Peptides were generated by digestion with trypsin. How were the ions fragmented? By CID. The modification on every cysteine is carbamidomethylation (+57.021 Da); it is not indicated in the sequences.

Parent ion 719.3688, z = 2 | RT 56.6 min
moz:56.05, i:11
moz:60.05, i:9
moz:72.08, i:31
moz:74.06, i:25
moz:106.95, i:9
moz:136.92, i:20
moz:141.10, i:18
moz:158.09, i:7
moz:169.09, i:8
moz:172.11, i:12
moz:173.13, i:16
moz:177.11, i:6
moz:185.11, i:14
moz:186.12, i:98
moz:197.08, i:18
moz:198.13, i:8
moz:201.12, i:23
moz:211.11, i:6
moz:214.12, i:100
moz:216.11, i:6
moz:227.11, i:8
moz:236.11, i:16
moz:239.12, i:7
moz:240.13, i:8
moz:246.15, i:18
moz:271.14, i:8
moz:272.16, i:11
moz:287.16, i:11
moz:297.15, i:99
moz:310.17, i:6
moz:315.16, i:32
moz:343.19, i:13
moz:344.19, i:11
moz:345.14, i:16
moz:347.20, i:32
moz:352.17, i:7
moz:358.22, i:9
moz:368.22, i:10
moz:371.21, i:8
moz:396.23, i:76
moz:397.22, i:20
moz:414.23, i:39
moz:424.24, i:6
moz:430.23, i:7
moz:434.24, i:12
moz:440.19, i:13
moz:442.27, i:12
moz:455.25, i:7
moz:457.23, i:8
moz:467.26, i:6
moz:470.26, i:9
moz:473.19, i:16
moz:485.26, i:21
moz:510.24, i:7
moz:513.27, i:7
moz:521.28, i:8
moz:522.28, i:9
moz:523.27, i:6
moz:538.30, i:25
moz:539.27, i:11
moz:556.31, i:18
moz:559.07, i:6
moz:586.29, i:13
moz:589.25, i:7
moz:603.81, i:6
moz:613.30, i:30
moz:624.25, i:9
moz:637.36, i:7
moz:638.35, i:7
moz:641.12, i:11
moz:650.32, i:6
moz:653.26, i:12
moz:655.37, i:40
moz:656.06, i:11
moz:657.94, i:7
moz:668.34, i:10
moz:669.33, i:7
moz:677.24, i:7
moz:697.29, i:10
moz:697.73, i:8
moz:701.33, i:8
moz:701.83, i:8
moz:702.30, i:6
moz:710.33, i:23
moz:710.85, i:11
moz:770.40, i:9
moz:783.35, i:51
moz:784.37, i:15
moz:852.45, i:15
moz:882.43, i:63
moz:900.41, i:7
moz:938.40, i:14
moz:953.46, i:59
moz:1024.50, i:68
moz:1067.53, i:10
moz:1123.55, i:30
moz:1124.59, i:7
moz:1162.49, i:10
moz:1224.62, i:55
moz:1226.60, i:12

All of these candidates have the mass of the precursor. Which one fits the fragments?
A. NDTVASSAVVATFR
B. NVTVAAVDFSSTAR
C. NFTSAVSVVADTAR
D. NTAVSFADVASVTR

The peptide is NVTVAAVDFSSTAR (B).

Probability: 99%
Identified fragments:
214.12	b(2)
297.15	b(3)-H2O
186.12	a(2)
396.23	b(4)-H2O
1024.50	y(10)
882.43	y(8)
953.46	y(9)
1224.62	y(12)
783.35	y(7)
655.37	b(7)
414.23	b(4)
315.16	b(3)
347.20	y(3)
72.08	Imm-V
1123.55	y(11)
538.30	b(6)-H2O
74.06	Imm-T
201.12	internal VT
556.31	b(6)
246.15	y(2)
173.13	internal VT-CO
434.24	y(4)
539.27	b(6)-NH3
272.16	internal TVA
710.85	precursor-NH3²⁺
668.34	y(6)
770.40	b(8)
521.28	y(5)
638.35	b(7)-NH3
158.09	y(1)-NH3
637.36	b(7)-H2O
467.26	b(5)-H2O
603.81	y(12)-H2O²⁺
650.32	y(6)-H2O